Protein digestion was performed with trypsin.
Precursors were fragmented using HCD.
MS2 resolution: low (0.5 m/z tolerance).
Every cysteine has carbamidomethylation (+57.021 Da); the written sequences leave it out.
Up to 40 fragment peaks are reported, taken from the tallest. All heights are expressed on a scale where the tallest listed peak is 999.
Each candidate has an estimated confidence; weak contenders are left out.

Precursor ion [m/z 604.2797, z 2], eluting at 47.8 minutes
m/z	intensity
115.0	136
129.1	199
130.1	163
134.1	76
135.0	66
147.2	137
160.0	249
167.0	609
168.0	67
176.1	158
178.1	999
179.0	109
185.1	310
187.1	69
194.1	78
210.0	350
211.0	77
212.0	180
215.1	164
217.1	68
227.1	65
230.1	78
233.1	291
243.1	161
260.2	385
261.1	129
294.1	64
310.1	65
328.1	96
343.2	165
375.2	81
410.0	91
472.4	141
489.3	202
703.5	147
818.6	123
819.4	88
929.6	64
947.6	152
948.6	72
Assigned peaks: 147.2 -> y1 +K | 260.2 -> y2 +L | 375.2 -> y3 +D | 489.3 -> y4 +N | 703.5 -> y6 +TL | 818.6 -> y7 +D | 410.0 -> y7^2 | 947.6 -> y8 +E | 261.1 -> b2 +EM | 129.1 -> y1-H2O | 472.4 -> y4-NH3 | 343.2 -> y6-H2O^2 | 929.6 -> y8-H2O | 243.1 -> b2-H2O | 233.1 -> a2 | 948.6 -> y8 M+1
Sequences that fit: {"EMEDTLNDLK": "confident, 99%"}
Mods: none; Chemical formula: C49H82N12O21S; Calculated mass: 1206.5438 Da; Bonds covered: 7 of 9; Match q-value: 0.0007; Precursor neutral mass: 1206.545 Da; Stretches of unproven order: E1-M2, T5-L6